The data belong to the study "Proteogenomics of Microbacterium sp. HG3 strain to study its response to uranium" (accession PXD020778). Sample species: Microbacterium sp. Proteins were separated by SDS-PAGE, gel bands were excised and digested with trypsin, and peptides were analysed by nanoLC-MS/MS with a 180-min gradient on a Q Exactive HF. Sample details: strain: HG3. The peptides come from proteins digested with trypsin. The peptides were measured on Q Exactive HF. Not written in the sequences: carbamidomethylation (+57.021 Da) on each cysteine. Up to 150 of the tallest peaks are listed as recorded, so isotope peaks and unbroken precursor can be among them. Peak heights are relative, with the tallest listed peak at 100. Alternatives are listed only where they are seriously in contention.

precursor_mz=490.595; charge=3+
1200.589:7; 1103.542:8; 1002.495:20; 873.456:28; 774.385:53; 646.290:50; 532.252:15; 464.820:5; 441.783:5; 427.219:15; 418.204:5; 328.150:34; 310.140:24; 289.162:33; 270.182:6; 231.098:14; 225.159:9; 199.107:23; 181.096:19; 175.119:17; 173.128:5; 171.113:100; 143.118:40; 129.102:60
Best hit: IGVPTEVKNNENR
Probability correct: 0.99
Mods: none
Chemical formula: C61H104N20O22
Calculated monoisotopic mass: 1468.7634 Da
Bond coverage: 11 of 12
Precursor neutral mass: 1468.763 Da
Matched peaks:
171.113 → b_2
774.385 → y_6
646.290 → y_5
143.118 → a_2
328.150 → int. PTE
289.162 → y_2
873.456 → y_7
310.140 → int. PTE-18
199.107 → int. PT
1002.495 → y_8
181.096 → int. PT-18
175.119 → y_1
532.252 → y_4
427.219 → int. VPTE
231.098 → int. TE
1103.542 → y_9
1200.589 → y_10
270.182 → b_3
418.204 → y_3